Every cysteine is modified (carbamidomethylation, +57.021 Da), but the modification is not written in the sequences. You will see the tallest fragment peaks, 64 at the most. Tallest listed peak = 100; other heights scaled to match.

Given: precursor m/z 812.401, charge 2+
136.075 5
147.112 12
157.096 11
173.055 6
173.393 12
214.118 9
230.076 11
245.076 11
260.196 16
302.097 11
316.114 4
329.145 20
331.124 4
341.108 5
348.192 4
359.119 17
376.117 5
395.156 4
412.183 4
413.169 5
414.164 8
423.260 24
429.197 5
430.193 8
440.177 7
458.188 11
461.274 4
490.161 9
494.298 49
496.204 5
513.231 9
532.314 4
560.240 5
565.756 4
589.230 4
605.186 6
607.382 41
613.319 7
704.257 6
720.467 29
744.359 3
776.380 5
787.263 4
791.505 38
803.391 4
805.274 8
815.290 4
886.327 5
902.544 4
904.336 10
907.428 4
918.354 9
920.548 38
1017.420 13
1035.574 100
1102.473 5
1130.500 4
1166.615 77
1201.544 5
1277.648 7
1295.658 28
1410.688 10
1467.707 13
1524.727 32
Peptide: VGGDEMDEAIIAYIK (confident, 99%)
Chemical formula: C71H114N16O25S | Calculated mass: 1622.7862 Da | Explained intensity: 84% | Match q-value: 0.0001 | Organism: Ferrimicrobium acidiphilum | Observed mass: 1622.787 Da
Fragment ions: 136.075 (imm(Y)), 147.112 (y1), 157.096 (b2), 173.055 (internal GD), 214.118 (b3), 230.076 (internal GGD), 245.076 (internal DE), 260.196 (y2), 302.097 (internal GDE), 316.114 (internal DEA), 329.145 (b4), 348.192 (internal IAY), 359.119 (internal GGDE), 376.117 (internal DEM), 423.260 (y3), 429.197 (internal DEAI), 430.193 (a5), 440.177 (b5-H2O), 458.188 (b5), 461.274 (internal IIAY), 494.298 (y4), 589.230 (b6), 607.382 (y5), 704.257 (b7), 720.467 (y6), 791.505 (y7), 803.391 (prec-H2O++), 815.290 (b8-H2O), 886.327 (b9-H2O), 904.336 (b9), 920.548 (y8), 1017.420 (b10), 1035.574 (y9), 1130.500 (b11), 1166.615 (y10), 1201.544 (b12), 1277.648 (y11-H2O), 1295.658 (y11), 1410.688 (y12), 1467.707 (y13), 1524.727 (y14)

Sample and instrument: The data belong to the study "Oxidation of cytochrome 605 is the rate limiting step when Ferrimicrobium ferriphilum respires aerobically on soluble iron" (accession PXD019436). Sample source (organism): Ferrimicrobium acidiphilum DSM 19497. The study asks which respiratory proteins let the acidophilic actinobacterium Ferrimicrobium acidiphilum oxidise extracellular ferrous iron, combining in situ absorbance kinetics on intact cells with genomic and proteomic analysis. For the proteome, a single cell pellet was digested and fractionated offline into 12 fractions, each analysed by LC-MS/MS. Conditions of this sample: run type: fraction series; strain: DSM 19497; material: cells; fraction: basic reverse phase fraction 08. Proteins were cut into peptides with trypsin. Spectra were acquired by HCD fragmentation; the instrument was Orbitrap Fusion.